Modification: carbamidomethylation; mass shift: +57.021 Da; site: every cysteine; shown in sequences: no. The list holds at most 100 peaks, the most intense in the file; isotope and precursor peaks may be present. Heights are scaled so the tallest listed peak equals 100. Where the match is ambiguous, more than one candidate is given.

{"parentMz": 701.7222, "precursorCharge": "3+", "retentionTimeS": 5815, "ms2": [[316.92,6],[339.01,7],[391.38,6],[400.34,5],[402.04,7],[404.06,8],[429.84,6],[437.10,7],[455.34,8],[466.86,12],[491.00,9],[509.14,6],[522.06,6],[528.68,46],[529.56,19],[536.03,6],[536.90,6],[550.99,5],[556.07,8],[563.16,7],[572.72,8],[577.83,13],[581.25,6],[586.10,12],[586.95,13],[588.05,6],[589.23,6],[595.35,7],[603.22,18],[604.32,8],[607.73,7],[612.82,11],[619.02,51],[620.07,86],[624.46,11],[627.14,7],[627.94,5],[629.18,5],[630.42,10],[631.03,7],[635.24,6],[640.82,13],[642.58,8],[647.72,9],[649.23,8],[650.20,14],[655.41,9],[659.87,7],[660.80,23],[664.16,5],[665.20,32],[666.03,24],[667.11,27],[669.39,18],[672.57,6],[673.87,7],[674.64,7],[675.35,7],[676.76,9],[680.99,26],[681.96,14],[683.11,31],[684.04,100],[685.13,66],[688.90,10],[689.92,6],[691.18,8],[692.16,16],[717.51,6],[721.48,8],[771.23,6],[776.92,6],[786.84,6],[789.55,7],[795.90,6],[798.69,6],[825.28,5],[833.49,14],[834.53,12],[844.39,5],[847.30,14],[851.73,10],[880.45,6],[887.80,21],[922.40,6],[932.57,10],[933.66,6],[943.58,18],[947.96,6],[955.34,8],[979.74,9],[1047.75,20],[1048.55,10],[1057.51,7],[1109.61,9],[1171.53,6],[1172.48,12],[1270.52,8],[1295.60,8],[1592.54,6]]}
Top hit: IPPVLAELVDPLEDAEAIAK - fairly high
Modifications: none; Calculated monoisotopic mass: 2102.1511 Da; Intensity explained: 12%; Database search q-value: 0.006
Identified fragments: 717.51 (y7), 528.68 (y10(2+)), 1171.53 (y11), 586.10 (y11(2+)), 1270.52 (y12), 833.49 (b8), 932.57 (b9), 1047.75 (b10), 851.73 (b16(2+)), 943.58 (b18(2+)), 933.66 (b9 13C)

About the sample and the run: Proteins were proteolysed with trypsin. Fragmentation by CID. MS2 resolution: low (0.5 m/z tolerance).